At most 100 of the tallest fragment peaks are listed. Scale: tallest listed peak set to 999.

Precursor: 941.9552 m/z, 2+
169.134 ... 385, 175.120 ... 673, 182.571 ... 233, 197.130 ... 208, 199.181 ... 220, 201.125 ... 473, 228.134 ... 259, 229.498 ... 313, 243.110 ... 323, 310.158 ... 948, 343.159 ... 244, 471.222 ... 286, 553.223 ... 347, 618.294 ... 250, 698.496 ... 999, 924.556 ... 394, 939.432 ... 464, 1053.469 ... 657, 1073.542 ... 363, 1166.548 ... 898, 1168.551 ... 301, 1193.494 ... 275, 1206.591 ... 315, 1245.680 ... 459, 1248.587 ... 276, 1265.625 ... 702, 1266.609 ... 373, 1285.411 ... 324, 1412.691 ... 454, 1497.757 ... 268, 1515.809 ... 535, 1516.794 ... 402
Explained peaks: y1 +R at 175.120, y4 +C[Carbamidomethyl]MS at 553.223, y7 +SWI at 939.432, y8 +N at 1053.469, y9 +L at 1166.548, y10 +V at 1265.625, y11 +F at 1412.691, b3 +DIN at 343.159, b4 +Q at 471.222, b5 +F at 618.294, y10-NH3 at 1248.587, a2 at 201.125, int IN at 228.134, int NQ at 243.110
Ranked matches:
  DINQFVLNSWIC[Carbamidomethyl]MSR (99%)
Chemical formula: C82H127N23O24S2
Error: +4.9 ppm
Explained intensity: 46%
Bonds covered: 8 of 14
Measured neutral mass: 1881.896 Da
Order not fixed by the main ion series: D1-N3, S9-I11, C12-S14

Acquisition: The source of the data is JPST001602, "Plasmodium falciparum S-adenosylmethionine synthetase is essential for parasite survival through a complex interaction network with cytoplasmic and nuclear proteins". The digesting enzyme was trypsin. The spectra were recorded with HCD fragmentation.